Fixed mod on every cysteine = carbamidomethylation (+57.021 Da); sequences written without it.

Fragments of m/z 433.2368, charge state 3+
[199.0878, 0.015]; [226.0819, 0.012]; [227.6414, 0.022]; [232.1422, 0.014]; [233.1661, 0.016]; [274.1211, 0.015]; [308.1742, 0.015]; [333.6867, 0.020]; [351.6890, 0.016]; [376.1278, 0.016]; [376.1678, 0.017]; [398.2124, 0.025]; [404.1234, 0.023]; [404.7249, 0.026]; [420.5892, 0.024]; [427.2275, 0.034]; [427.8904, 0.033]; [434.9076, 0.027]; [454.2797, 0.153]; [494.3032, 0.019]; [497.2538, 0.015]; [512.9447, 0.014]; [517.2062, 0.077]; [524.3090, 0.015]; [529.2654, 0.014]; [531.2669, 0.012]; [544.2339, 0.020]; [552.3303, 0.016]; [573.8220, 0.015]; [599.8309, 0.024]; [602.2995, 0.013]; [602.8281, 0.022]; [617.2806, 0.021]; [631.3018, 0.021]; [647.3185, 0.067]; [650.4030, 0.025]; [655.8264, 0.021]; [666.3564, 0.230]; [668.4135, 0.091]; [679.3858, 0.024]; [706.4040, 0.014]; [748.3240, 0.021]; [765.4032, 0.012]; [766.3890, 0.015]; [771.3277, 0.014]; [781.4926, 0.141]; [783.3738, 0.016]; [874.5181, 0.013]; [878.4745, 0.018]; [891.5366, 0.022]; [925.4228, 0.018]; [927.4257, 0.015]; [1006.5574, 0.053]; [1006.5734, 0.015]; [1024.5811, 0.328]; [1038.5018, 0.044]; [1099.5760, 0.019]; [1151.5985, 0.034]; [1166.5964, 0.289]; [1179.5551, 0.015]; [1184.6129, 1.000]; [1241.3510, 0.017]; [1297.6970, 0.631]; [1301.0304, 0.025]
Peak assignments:
y4 454.2797
y4²⁺ 227.6414
y5 +K[+86.0368] 668.4135
y6 +L 781.4926
y8 +DQ 1024.5811
y9 +C 1184.6129
b2 +IC 274.1211
b4 +DQ 517.2062
b8 1038.5018
b9 +L 1151.5985
y8-H2O 1006.5734
y9-H2O 1166.5964
precursor-H2O³⁺ 427.2275
precursor 1297.6970
GHL internal 308.1742
CDQ internal 404.1234
Candidate peptides:
1. ICDQLK[+86.0368]GHLK (confidence 0.90)
Mods: hydroxyisobutyrylation on K6; Cleavages seen: 7 of 9; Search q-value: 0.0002; Species: Mus musculus; Precursor neutral mass: 1296.689 Da

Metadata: The sample comes from Mus musculus. The peptides result from digestion with trypsin. What were the spectra measured on? timsTOF Pro. The peak lists were processed by MaxQuant, which moves fragments of known charge to their 1+ m/z.